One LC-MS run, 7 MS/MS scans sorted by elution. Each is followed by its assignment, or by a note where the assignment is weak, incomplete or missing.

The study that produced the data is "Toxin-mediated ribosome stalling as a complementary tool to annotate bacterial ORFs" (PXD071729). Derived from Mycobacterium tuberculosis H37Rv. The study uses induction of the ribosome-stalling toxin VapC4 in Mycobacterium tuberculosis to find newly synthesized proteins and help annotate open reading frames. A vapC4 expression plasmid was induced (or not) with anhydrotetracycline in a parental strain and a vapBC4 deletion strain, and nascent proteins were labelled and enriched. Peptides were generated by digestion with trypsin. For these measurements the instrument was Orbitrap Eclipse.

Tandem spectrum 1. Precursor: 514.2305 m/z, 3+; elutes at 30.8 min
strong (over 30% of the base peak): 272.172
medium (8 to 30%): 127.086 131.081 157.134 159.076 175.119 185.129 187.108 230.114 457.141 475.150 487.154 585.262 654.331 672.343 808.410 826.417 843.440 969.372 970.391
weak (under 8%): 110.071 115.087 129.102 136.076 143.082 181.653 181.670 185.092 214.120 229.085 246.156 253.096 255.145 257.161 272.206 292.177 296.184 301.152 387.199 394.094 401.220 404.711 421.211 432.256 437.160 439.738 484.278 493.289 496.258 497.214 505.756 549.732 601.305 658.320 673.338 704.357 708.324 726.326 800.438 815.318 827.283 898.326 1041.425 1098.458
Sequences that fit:
- SAAAAAGADEW[Oxidation]HDPR [65%]
- SAAAAAGADEWH[Oxidation]DPR [5%]
Measured neutral mass: 1539.670 Da
Assignments for the first candidate: 175.119: y1 +R, 272.172: y2 +P, 387.199: y3 +D, 726.326: y5 +W[Oxidation]H, 970.391: y7 +DE, 1041.425: y8 +A, 1098.458: y9 +G, 549.732: y9^2, 159.076: b2 +SA, 230.114: b3 +A, 301.152: b4 +A, 255.145: y2-NH3, 708.324: y5-H2O, 131.081: a2, 214.120: AAA internal, 110.071: immonium H

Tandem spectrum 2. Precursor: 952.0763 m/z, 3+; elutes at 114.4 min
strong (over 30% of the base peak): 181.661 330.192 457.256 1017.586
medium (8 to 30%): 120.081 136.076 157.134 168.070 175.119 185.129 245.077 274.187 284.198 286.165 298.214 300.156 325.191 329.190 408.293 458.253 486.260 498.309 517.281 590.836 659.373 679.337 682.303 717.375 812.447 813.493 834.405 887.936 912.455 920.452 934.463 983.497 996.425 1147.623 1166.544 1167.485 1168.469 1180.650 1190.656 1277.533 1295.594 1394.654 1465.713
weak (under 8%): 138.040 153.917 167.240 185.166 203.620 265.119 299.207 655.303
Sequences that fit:
- IADGGGGSIEMHEAFDVGDTC[Carbamidomethyl]EFEGPR via the M+1 peak [60%]
Measured neutral mass: 2853.207 Da (M+1 peak)
Assignments: 175.119: y1 +R, 329.190: y3 +GP, 1167.485: y10, 1277.533: y24^2, 185.129: b2 +IA, 300.156: b3 +D, 157.134: a2, 120.081: immonium F

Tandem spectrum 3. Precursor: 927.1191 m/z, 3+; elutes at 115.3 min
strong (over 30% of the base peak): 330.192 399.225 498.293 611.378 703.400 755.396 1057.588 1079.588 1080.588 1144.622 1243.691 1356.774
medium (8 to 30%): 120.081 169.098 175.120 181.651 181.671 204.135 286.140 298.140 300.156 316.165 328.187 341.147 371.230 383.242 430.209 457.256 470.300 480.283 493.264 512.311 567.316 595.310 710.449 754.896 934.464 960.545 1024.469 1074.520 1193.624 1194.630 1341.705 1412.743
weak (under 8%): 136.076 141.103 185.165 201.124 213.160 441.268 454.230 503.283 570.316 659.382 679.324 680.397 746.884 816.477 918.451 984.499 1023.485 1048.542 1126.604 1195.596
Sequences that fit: no confident match
Measured neutral mass: 2778.335 Da

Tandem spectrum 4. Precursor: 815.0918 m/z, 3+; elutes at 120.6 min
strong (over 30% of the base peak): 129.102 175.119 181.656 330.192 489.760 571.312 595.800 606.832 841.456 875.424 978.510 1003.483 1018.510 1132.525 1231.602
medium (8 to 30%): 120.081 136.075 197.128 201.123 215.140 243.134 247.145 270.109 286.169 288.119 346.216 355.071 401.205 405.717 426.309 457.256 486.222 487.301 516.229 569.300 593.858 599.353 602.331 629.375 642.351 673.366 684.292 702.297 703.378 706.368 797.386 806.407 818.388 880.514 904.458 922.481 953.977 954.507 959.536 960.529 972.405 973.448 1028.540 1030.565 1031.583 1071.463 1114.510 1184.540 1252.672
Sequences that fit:
- KAVTAQPALISGDPDPAHNEVVGR via the M+1 peak [80%]
Measured neutral mass: 2442.254 Da (M+1 peak)
Assignments: 175.119: y1 +R, 673.366: y6, 405.717: y7^2 +H, 978.510: y9 +PA, 489.760: y9^2, 595.800: y11^2 +PD, 922.481: y18^2, 599.353: b6, 880.514: b9 +PAL, 1252.672: b13

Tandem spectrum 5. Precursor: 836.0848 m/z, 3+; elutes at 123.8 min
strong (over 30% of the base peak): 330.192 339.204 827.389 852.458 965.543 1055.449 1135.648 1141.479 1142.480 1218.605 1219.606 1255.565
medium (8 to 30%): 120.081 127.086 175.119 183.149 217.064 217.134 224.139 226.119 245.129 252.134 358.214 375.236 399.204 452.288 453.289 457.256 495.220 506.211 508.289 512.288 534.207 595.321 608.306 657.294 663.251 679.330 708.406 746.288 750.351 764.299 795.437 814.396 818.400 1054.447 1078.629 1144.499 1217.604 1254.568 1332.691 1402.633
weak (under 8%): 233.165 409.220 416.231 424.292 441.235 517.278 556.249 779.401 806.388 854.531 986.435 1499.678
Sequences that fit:
- M[Oxidation]C[Carbamidomethyl]P[Oxidation]IETPEGPNIGLIGSLSVYAR [35%]
- M[Oxidation]C[Carbamidomethyl]P[Oxidation]IETPEGPNIGLLGSLSVYAR [35%]
Measured neutral mass: 2505.233 Da
Assignments for the first candidate: 175.119: y1 +R, 409.220: y3 +YA, 508.289: y4 +V, 595.321: y5 +S, 708.406: y6 +L, 795.437: y7 +S, 852.458: y8 +G, 965.543: y9 +I, 1078.629: y10 +L, 1135.648: y11 +G, 534.207: b4, 663.251: b5 +E, 764.299: b6 +T, 746.288: b6-H2O, 506.211: a4, 441.235: IETP internal, 495.220: PEGPN internal, 608.306: PEGPNI internal

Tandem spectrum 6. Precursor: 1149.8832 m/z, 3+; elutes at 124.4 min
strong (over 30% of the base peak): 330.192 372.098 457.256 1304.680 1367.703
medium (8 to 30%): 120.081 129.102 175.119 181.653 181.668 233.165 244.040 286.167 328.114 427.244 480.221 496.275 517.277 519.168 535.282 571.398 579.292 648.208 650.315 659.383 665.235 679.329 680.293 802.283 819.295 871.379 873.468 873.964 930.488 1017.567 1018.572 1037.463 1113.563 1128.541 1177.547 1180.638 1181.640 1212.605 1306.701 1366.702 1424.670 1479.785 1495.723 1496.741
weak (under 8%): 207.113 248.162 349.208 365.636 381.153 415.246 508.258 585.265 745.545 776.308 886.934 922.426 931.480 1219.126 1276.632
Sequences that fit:
- SFVEKPLEPPGTPDDPDTTFVSM[Oxidation]GNYIFTTK via the M+1 peak [60%]
Measured neutral mass: 3446.628 Da (M+1 peak)
Assignments: 248.162: y2 +TK, 349.208: y3 +T, 496.275: y4 +F, 1177.547: y10, 1276.632: y11 +V, 930.488: b8, 1181.640: b11 +PPG, 129.102: y1-H2O, 1113.563: y10-CH4SO, 207.113: a2, 120.081: immonium F

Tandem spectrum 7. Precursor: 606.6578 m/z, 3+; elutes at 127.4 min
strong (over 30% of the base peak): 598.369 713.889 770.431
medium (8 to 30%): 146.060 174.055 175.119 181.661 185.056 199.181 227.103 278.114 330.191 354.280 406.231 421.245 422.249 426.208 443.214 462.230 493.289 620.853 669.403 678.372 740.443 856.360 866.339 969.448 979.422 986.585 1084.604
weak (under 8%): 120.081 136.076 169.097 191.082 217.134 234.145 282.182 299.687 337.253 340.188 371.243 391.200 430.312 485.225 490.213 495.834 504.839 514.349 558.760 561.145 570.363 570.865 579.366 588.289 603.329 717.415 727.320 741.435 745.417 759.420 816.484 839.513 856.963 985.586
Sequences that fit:
- GGYIADITPLGGGATGGIAR via the M+1 peak [45%]
Measured neutral mass: 1816.952 Da (M+1 peak)
Assignments: 175.119: y1 +R, 759.420: y9, 620.853: y14^2, 678.372: y15^2 +D, 713.889: y16^2 +A, 770.431: y17^2 +I, 278.114: b3 +GGY, 391.200: b4 +I, 136.076: immonium Y